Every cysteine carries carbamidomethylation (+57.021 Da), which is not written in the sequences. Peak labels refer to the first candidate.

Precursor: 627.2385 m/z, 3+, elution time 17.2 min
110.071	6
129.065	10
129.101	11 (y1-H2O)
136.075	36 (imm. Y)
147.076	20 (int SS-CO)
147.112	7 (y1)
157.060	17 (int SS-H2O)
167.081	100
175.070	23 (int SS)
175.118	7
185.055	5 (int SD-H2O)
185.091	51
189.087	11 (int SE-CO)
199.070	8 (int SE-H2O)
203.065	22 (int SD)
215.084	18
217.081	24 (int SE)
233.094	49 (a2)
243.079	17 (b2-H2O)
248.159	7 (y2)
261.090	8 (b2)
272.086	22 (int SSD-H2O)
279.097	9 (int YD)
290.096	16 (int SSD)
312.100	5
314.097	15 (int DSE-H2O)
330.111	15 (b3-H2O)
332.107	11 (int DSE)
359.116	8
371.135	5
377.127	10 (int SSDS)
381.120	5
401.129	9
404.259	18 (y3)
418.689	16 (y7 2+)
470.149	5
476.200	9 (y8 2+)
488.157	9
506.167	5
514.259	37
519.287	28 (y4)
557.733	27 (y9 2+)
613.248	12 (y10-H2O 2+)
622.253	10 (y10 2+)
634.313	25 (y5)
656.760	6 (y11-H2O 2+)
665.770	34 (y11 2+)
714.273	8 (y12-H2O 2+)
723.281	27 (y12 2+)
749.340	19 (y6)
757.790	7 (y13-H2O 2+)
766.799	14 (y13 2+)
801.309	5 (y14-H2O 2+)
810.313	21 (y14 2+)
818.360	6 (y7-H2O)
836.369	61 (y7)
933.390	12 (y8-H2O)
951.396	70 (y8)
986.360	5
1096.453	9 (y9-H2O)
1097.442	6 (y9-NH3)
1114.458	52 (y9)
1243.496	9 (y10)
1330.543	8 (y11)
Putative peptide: EMSSDSEYDSDDDRTK (confidence 99%)
Mods: none | Calculated mass: 1878.7061 Da | Explained intensity: 76% | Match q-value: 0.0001 | Protein's organism: Homo sapiens | Order taken from the database: E1-M2

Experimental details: The sample comes from Homo sapiens. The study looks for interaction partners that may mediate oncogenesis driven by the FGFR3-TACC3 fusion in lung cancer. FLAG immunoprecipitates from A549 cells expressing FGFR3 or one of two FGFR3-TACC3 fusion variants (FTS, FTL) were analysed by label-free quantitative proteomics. RIPA lysis, anti-FLAG M2 bead immunoprecipitation, FASP trypsin digestion; nanoLC (C18, 60 min gradient) on Orbitrap Exploris 480 with FAIMS (-40/-60 V), DDA HCD, label-free. Sample details: strain: A549; material: cell lysate immunoprecipitate; extract: anti-FLAG immunoprecipitation. Digestion enzyme: trypsin. Data were collected with HCD fragmentation on Orbitrap Exploris 480.